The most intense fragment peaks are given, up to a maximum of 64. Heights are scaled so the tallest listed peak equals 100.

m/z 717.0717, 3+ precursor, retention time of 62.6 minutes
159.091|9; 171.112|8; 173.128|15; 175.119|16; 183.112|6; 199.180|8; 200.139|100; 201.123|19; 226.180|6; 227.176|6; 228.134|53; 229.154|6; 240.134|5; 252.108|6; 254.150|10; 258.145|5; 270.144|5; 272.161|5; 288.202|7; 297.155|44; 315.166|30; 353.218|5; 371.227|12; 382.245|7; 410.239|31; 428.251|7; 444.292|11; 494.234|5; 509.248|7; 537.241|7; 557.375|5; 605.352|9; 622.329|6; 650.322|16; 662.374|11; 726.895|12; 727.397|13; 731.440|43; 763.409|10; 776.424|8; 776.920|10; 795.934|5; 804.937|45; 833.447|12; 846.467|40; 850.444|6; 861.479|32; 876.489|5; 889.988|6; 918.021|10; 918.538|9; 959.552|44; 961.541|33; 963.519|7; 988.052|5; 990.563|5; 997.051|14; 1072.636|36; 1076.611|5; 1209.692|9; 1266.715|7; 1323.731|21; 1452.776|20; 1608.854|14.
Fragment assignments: 171.112 -> int. IG, 173.128 -> int. SL-CO, 175.119 -> y1, 183.112 -> int. SL-H2O, 199.180 -> int. LI-CO, 200.139 -> a2, 201.123 -> int. SL, 227.176 -> int. LI, 228.134 -> b2, 240.134 -> int. SLG-H2O, 252.108 -> int. GGH, 254.150 -> int. ASL-H2O, 258.145 -> int. SLG, 272.161 -> int. ASL, 288.202 -> y2, 297.155 -> b3-H2O, 315.166 -> b3, 371.227 -> int. SLIG, 410.239 -> b4-H2O, 428.251 -> b4, 444.292 -> y4, 557.375 -> y5, 605.352 -> y11++, 662.374 -> y13++, 726.895 -> y14++, 727.397 -> y14++ 13C, 731.440 -> y7, 776.424 -> y15++, 776.920 -> y15++ 13C, 795.934 -> y16-H2O++, 804.937 -> y16++, 846.467 -> y8, 861.479 -> y17++, 918.021 -> y18++, 959.552 -> y9, 961.541 -> y19++, 988.052 -> b20++, 997.051 -> y20++, 1072.636 -> y10, 1209.692 -> y11, 1266.715 -> y12, 1323.731 -> y13, 1452.776 -> y14, 1608.854 -> y16
Rank 1: (+57.02)-VASLIGVEGGHLIDSSLGVLR, 75%
Measured neutral mass: 2148.193 Da

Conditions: enzyme=trypsin. The technique used to fragment the peptides was HCD.